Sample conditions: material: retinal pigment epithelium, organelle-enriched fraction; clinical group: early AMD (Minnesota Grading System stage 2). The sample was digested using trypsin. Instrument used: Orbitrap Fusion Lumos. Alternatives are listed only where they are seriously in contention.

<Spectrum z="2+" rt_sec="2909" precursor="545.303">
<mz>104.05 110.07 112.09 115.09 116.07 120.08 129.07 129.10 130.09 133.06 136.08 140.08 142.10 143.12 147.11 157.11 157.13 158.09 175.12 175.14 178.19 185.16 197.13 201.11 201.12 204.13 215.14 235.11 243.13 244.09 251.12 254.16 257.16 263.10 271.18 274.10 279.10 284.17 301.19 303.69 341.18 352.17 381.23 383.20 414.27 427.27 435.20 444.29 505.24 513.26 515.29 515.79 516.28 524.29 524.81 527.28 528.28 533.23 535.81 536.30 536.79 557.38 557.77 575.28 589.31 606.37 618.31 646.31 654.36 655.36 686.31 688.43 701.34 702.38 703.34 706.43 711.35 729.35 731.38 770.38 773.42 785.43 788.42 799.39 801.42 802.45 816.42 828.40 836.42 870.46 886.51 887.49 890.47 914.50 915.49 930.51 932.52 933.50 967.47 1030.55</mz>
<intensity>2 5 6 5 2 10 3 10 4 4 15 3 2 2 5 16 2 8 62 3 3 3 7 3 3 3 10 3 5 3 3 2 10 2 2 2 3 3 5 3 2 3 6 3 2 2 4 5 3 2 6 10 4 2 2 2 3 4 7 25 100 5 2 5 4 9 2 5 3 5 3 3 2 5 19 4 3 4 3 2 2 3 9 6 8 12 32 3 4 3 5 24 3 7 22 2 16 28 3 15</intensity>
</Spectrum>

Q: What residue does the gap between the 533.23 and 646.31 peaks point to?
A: That is a gap of 113.08, so it matches leucine or isoleucine (L/I) (residue mass 113.08).

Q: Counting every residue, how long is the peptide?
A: The peptide has 9 residues.

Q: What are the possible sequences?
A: RMNMIGLVR
Confidence: secure

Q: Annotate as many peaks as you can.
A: {"imm. M": 104.05, "imm. R-NH3": 112.09, "y(1)-H2O": 157.11, "y(1)-NH3": 158.09, "y(1)": 175.12, "y(2)-NH3": 257.16, "b(6) 2+": 352.17, "y(4)-NH3": 427.27, "y(4)": 444.29, "a(4)": 505.24, "b(4)": 533.23, "parent-H2O 2+": 536.30, "parent-NH3 2+": 536.79, "y(5)": 557.38, "b(5)": 646.31, "b(6)-NH3": 686.31, "y(6)": 688.43, "b(6)": 703.34, "y(7)-NH3": 785.43, "a(7)": 788.42, "b(7)-NH3": 799.39, "y(7)": 802.45, "b(7)": 816.42, "a(8)": 887.49, "b(8)": 915.49, "y(8)": 933.50}

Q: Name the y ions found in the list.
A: y1, y4, y5, y6, y7 and y8.

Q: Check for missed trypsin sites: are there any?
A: Yes, 1; the enzyme did not cut after R1.